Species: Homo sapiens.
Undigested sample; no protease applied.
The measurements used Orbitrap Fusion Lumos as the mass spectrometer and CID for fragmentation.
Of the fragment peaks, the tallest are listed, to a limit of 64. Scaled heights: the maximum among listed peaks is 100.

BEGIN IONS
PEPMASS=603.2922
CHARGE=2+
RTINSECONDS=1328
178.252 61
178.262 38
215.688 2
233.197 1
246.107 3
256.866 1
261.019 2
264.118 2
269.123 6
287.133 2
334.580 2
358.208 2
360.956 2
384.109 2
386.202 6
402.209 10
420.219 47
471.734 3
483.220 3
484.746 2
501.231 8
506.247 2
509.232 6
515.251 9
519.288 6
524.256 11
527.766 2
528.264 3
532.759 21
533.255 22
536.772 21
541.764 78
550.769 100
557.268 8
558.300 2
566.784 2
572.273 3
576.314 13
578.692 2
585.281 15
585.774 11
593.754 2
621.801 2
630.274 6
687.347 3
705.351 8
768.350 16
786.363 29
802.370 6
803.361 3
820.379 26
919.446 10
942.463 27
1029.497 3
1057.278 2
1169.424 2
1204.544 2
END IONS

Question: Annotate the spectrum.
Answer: 246.107: y3-H2O, 264.118: y3, 269.123: b3-H2O, 287.133: b3, 358.208: a4, 386.202: b4, 402.209: y4-H2O, 420.219: y4, 471.734: b9^2, 483.220: b5-H2O, 501.231: b5, 506.247: b10-H2O^2, 515.251: b10^2, 519.288: y5, 524.256: y10^2, 541.764: b11-H2O^2, 550.769: b11^2, 558.300: y6-H2O, 576.314: y6, 630.274: b6, 687.347: y7-H2O, 705.351: y7, 768.350: b8-H2O, 786.363: b8, 802.370: y8-H2O, 820.379: y8, 919.446: y9, 942.463: b9, 1029.497: b10

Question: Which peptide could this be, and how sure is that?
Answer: GTQVDEGVRSAS (99%)